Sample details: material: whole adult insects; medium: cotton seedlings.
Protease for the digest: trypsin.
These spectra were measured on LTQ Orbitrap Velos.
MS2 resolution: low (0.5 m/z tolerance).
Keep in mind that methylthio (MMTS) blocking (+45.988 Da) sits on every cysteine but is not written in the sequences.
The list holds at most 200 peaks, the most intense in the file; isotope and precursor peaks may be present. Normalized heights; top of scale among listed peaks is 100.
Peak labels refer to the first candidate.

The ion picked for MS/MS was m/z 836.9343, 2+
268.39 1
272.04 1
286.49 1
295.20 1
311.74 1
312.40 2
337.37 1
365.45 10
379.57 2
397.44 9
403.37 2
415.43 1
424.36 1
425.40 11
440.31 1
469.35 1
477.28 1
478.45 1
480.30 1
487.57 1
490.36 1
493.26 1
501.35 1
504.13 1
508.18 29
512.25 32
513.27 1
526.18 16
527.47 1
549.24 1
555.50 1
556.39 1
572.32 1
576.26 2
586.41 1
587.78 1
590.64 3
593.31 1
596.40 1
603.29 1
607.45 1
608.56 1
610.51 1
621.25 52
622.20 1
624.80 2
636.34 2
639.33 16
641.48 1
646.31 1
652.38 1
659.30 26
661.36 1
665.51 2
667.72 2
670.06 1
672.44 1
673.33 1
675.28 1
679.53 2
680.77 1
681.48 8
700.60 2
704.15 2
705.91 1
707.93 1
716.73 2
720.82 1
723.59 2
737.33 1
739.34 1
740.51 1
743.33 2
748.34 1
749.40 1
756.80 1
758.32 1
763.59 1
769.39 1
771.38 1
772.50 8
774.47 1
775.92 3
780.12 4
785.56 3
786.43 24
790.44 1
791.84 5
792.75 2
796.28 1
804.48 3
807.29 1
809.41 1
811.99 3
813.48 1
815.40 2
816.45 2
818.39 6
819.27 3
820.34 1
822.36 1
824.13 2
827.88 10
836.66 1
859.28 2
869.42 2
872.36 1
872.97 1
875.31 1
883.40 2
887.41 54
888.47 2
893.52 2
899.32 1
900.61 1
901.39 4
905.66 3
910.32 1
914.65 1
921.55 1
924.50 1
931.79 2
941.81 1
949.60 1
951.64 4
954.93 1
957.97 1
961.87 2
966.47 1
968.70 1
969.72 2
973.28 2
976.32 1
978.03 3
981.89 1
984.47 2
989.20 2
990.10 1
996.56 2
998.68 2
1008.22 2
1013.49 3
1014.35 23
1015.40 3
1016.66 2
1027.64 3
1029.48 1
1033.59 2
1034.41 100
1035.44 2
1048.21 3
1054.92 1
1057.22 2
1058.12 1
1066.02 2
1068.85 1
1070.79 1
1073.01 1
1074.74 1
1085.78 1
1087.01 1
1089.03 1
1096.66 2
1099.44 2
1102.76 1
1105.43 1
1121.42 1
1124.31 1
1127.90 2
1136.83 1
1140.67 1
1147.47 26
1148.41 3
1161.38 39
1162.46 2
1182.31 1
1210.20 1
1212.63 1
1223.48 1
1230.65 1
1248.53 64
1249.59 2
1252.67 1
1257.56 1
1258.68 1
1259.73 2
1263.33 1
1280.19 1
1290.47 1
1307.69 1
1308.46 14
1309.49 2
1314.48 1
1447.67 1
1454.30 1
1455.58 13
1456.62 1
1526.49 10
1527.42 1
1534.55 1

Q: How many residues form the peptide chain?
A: Length: 14 residues.

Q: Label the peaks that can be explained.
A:
m/z 365.45: y3
m/z 425.40: b4
m/z 508.18: b5-H2O
m/z 512.25: y4
m/z 513.27: y4 iso1
m/z 526.18: b5
m/z 621.25: b6-H2O
m/z 639.33: b6
m/z 659.30: y5
m/z 681.48: y11++
m/z 772.50: y6
m/z 786.43: b7
m/z 827.88: precursor-H2O++
m/z 869.42: y7-H2O
m/z 883.40: b8-H2O
m/z 887.41: y7
m/z 888.47: y7 iso1
m/z 901.39: b8
m/z 1014.35: b9
m/z 1015.40: b9 iso1
m/z 1034.41: y8
m/z 1035.44: y8 iso1
m/z 1147.47: y9
m/z 1148.41: y9 iso1
m/z 1161.38: b10
m/z 1162.46: b10 iso1
m/z 1248.53: y10
m/z 1249.59: y10 iso1
m/z 1308.46: b11
m/z 1309.49: b11 iso1
m/z 1455.58: b12
m/z 1456.62: b12 iso1
m/z 1526.49: b13
m/z 1527.42: b13 iso1

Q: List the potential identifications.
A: [-17.0265]-QEAITLFDLFFFAK
Probability correct: 0.99